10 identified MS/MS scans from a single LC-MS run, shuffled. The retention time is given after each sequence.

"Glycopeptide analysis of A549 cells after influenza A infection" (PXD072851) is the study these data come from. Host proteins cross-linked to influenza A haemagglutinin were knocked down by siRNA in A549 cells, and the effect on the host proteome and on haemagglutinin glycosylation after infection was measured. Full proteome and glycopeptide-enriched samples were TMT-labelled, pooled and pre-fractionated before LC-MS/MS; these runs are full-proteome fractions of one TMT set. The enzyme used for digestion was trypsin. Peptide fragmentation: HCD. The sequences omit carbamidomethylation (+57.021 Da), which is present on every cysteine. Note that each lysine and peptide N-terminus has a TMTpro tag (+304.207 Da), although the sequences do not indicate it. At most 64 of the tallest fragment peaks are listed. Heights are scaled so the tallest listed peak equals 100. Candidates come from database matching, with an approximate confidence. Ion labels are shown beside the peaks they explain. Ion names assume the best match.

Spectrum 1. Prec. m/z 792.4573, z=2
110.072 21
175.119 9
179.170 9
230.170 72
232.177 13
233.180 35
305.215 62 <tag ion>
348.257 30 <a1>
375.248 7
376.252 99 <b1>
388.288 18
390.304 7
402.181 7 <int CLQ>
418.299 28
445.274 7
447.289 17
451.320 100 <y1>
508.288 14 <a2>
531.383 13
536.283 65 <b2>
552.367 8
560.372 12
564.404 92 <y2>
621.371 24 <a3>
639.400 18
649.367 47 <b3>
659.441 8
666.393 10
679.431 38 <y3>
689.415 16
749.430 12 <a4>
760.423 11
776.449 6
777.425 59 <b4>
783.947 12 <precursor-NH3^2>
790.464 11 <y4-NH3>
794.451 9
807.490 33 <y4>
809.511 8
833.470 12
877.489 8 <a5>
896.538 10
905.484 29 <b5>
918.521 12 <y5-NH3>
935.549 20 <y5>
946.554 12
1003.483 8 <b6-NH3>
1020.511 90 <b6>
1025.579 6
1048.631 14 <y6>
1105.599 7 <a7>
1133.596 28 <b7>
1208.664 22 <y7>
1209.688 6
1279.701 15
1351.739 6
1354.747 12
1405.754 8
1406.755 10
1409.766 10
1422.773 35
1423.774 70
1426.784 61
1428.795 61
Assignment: ACLQQDLK
How sure: secure
Alternative assignments: none
Further peaks fit a co-eluting peptide: AALESGISTK (2+), giving b2 447.289, y2 552.367, b3 560.372, y3 639.400, b4 689.415, b5 776.449, y5 809.511, b6 833.470, y6 896.538, b7 946.554, y7 1025.579
tR = 52.5 min

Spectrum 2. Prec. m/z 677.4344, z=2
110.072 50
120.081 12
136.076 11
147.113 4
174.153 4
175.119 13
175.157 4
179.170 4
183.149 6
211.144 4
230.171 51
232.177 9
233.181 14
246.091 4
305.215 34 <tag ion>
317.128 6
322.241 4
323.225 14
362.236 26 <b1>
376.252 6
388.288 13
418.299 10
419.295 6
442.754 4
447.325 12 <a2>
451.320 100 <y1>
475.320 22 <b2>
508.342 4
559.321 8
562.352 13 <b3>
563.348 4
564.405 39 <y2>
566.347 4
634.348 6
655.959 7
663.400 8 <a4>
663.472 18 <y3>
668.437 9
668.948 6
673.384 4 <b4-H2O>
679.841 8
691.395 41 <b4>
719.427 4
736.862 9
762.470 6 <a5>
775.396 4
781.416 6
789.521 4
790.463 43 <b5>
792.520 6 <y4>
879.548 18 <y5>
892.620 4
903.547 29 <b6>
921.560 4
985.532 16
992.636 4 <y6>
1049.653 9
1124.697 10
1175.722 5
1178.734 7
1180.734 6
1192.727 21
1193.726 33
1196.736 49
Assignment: GISEVLK
How sure: secure
Alternative assignments: none
tR = 68.8 min

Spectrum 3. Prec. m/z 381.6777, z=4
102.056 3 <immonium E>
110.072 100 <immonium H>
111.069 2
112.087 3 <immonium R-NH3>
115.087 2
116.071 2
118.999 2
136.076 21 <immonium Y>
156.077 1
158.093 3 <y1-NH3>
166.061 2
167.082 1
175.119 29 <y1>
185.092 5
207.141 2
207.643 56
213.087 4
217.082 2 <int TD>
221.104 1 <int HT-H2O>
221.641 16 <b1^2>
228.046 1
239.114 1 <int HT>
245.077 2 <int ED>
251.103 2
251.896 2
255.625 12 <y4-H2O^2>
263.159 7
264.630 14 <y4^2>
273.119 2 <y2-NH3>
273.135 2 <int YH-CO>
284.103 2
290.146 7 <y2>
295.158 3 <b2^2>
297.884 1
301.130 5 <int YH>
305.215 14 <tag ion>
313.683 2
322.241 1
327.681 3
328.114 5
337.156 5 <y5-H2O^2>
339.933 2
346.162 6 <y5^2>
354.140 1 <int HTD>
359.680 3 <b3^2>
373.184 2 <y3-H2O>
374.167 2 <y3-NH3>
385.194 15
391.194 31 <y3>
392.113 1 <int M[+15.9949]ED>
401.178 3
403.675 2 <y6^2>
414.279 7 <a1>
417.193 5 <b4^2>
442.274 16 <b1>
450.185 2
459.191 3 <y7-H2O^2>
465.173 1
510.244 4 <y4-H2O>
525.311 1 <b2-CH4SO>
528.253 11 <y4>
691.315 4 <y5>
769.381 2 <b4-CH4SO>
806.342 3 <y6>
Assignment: HM[+15.9949]EDYHTDR
How sure: secure
Alternative assignments: none
tR = 13.2 min

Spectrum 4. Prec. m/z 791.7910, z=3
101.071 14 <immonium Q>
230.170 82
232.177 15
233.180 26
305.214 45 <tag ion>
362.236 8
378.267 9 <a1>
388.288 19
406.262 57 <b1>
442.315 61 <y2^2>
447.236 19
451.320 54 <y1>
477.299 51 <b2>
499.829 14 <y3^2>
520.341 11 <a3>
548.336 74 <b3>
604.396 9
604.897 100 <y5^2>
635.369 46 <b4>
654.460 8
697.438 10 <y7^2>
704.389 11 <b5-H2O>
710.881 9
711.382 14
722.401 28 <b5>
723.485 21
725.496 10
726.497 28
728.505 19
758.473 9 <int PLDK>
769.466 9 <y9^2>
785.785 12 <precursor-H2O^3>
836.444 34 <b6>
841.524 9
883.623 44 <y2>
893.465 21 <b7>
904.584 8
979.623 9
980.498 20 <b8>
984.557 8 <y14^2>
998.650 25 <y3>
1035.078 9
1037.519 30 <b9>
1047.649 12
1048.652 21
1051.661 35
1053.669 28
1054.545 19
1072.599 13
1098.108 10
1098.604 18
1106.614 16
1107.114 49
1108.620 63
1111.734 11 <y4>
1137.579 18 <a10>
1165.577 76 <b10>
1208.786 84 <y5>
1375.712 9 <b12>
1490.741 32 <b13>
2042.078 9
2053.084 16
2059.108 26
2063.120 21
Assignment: TAASSNGSGQPLDKK
How sure: secure
Alternative assignments: none
tR = 33.1 min

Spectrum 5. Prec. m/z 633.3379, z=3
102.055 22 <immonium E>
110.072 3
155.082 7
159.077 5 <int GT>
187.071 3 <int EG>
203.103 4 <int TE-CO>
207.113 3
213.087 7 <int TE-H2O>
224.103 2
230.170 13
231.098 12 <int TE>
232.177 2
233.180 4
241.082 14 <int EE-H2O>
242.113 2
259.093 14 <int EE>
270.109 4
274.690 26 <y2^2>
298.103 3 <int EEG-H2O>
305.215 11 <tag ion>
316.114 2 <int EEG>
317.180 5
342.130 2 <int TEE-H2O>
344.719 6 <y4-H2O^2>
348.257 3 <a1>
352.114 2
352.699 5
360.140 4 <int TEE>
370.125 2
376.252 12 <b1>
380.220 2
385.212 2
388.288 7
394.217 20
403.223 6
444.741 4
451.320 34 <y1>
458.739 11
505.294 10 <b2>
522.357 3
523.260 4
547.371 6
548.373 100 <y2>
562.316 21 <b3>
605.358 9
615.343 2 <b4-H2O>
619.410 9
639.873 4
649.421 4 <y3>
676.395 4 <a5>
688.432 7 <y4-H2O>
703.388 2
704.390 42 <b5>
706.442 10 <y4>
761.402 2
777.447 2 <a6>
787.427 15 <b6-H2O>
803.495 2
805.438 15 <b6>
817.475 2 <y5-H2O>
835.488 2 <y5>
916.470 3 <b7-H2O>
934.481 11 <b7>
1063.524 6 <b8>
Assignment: AEGAATEEEGTPK
How sure: secure
Alternative assignments: none
tR = 28.3 min

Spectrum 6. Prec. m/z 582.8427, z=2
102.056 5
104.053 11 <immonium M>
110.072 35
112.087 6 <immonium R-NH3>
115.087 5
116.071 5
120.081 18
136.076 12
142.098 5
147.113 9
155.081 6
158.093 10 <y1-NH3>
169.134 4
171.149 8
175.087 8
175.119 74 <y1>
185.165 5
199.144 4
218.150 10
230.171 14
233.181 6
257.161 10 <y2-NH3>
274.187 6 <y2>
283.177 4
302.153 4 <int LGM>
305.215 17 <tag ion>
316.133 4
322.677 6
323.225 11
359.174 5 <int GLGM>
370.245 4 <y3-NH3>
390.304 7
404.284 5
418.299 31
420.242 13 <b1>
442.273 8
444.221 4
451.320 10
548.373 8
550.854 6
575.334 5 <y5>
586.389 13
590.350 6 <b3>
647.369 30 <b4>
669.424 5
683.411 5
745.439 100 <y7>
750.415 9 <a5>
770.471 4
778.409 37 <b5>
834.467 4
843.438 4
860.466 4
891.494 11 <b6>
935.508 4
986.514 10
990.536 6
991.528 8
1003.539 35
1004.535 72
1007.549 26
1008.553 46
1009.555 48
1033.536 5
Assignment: DGLGMIVR
How sure: secure
Alternative assignments: none
tR = 64.4 min

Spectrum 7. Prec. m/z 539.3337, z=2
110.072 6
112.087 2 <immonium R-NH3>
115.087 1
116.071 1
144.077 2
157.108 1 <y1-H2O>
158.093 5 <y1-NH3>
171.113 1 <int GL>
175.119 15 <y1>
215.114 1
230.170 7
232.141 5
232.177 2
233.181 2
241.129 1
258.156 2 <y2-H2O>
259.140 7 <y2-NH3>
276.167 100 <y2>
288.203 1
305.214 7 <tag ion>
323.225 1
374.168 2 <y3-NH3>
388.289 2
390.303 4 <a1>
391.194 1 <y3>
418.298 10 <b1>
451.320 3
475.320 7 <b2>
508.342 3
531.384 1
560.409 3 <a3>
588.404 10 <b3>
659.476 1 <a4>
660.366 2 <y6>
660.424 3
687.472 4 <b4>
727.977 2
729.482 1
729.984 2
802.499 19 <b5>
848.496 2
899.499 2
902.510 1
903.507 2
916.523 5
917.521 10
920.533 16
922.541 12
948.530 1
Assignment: LGLVDTR
How sure: secure
Alternative assignments: none
tR = 53.6 min

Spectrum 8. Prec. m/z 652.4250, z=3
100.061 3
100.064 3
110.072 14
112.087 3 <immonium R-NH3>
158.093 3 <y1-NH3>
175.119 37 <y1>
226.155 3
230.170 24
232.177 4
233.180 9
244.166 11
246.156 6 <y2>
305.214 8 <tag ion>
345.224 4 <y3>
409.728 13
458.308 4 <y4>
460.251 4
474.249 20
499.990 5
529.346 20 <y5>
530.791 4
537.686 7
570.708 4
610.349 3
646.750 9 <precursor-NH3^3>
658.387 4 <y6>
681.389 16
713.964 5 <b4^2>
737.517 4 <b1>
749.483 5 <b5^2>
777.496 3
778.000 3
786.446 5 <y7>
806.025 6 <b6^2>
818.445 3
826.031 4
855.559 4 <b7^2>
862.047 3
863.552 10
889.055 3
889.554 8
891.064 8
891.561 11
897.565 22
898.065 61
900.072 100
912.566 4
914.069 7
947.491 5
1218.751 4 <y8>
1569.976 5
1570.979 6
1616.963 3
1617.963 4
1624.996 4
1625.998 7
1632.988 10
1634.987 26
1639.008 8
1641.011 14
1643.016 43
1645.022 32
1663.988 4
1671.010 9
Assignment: KKQEALVAR
How sure: secure
Alternative assignments: none
tR = 29.0 min

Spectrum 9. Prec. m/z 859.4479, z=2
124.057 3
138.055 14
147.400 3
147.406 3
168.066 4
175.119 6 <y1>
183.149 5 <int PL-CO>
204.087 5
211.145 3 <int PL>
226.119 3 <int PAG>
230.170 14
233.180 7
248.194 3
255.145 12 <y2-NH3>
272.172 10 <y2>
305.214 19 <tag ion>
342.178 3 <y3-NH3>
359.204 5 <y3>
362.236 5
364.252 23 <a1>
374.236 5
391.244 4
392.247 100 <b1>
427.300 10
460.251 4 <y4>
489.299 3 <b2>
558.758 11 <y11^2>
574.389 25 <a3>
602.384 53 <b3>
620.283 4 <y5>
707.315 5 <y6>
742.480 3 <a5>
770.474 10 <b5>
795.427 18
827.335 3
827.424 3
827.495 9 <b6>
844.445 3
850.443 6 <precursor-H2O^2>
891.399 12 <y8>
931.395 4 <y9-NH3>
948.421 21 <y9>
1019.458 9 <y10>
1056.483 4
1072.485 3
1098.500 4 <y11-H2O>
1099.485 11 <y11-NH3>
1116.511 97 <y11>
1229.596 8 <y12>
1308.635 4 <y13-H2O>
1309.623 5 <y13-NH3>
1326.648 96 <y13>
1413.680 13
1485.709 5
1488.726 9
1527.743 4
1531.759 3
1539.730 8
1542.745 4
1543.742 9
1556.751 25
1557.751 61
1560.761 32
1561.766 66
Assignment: SPLPAGPSSCTSPR
How sure: secure
Alternative assignments: none
tR = 36.9 min

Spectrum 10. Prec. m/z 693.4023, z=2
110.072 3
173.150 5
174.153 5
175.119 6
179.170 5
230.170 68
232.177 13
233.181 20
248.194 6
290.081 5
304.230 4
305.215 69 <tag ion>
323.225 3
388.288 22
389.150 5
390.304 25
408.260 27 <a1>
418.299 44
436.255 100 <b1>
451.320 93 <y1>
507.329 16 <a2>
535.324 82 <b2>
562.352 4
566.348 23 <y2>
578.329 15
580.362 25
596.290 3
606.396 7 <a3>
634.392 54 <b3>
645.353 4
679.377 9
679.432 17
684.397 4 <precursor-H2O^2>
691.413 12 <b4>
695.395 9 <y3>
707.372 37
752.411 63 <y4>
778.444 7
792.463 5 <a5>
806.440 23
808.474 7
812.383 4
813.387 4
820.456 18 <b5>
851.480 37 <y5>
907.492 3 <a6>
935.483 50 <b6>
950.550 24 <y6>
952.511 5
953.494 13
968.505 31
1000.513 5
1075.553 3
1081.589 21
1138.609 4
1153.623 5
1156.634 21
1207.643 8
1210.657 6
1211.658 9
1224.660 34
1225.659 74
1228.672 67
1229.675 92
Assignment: MVVGEDK
How sure: secure
Alternative assignments: none
tR = 45.4 min